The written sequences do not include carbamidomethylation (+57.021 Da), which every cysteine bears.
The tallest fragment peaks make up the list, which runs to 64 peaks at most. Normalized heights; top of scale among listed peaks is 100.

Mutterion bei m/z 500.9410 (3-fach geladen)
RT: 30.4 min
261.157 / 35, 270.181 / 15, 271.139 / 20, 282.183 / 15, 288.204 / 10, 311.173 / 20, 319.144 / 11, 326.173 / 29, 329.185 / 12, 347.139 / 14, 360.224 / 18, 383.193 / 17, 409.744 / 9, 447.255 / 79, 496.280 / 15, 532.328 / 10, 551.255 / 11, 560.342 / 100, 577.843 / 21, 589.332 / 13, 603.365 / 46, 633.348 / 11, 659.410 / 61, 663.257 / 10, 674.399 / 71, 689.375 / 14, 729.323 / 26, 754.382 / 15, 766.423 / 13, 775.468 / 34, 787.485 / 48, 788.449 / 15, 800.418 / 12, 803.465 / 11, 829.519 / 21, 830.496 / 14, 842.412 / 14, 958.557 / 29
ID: ASGMPVEGLVLSVNK (prob. 99%)
Mods: none
Theoretical neutral mass: 1499.8018 Da
Matched intensity: 54%
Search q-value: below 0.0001
Source protein: Ribosomal protein S1 family protein (MXAN_3559, Q1D6H1)
Location: 157-171
Residues the ladder does not order: A1-M4, P5-V6, N14-K15
Matched peaks: 261.157 y2 | 270.181 int(GLV) | 319.144 a4 | 326.173 int(PVE) | 347.139 b4 | 360.224 y3 | 383.193 int(PVEG) | 447.255 y4 | 496.280 int(PVEGL) | 560.342 y5 | 577.843 y11++ | 659.410 y6 | 729.323 b8 | 829.519 y8 | 842.412 b9 | 958.557 y9

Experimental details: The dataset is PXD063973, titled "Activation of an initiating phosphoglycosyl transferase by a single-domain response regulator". The sample under study is from Myxococcus xanthus DK 1622. Experimental condition: strain: DK1622 background; material: cells. Proteins were cut into peptides with trypsin. Instrument used: Orbitrap Exploris 480. Fragmentation used: HCD.